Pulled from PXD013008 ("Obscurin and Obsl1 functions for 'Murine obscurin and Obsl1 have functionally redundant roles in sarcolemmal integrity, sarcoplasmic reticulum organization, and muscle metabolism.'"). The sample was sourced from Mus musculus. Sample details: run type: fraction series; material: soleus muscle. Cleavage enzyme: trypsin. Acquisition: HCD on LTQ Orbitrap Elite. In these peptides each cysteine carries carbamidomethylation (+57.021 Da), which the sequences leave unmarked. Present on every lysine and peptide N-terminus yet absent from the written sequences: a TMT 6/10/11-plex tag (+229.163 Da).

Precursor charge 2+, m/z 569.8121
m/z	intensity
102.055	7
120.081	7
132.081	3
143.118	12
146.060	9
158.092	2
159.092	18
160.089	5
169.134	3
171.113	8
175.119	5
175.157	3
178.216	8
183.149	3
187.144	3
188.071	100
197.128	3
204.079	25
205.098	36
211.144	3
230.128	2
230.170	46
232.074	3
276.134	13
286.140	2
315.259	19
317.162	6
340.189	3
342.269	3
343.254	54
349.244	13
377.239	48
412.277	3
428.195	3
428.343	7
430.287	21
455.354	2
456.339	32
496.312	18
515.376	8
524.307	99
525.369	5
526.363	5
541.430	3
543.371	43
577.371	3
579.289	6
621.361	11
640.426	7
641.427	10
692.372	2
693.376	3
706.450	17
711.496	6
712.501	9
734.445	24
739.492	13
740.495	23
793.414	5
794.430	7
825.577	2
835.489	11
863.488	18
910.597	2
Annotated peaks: 102.055 imm E; 120.081 imm F; 159.092 imm W; 205.098 y1; 230.170 tag ion; 276.134 y2; 340.189 PLE internal; 349.244 a1; 377.239 b1; 496.312 a2; 524.307 b2; 621.361 b3; 706.450 a4; 734.445 b4; 835.489 a5; 863.488 b5
Suggested sequence: FFPLEAW
Certainty: 99%
Mods: only the fixed ones | Chemical formula: C56[13C]4H80N9[15N]O12 | Error: +3.0 ppm | Explained intensity: 43% | Bonds covered: 6 of 6 | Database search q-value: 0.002 | Measured neutral mass: 1137.610 Da | Residues the ladder does not order: none